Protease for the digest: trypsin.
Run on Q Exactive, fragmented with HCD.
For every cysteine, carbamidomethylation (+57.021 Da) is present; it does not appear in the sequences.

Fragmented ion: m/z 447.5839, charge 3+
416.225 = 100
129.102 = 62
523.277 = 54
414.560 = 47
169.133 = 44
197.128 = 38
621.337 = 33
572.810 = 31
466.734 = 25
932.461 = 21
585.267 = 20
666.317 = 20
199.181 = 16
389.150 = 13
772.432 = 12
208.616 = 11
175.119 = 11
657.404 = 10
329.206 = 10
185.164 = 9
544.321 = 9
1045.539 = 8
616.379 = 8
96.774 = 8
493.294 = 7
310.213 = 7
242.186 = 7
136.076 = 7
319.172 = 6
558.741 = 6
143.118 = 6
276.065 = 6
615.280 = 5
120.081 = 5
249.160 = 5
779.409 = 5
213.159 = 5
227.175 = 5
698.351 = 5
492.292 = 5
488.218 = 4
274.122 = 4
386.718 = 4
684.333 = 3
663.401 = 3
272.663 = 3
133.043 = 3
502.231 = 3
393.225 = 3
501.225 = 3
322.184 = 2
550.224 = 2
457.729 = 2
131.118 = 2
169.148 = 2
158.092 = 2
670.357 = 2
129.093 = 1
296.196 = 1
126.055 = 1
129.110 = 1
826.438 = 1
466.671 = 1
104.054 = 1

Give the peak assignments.
175.119: y1+, 319.172: y3+, 416.225: y4+, 208.616: y4++, 544.321: y5+, 272.663: y5++, 657.404: y6+, 329.206: y6++, 772.432: y7+, 386.718: y7++, 932.461: y8+, 466.734: y8++, 1045.539: y9+, 523.277: y9++, 572.810: y10++, 621.337: y11++, 414.560: y11+++, 197.128: b2+, 296.196: b3+, 684.333: b6+, 158.092: y1-NH3+, 457.729: y8-H2O++, 779.409: b7-H2O+, 169.133: a2+, 185.164: internal VI-CO, 213.159: internal VI, 242.186: internal LK, 274.122: internal IC, 276.065: internal CD, 310.213: internal PVI, 389.150: internal ICD, 488.218: internal VICD, 502.231: internal ICDL, 585.267: internal PVICD, 698.351: internal PVICDL, 133.043: imm(C(cam))

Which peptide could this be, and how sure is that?
VPVICDLKPSGR (confidence 99%)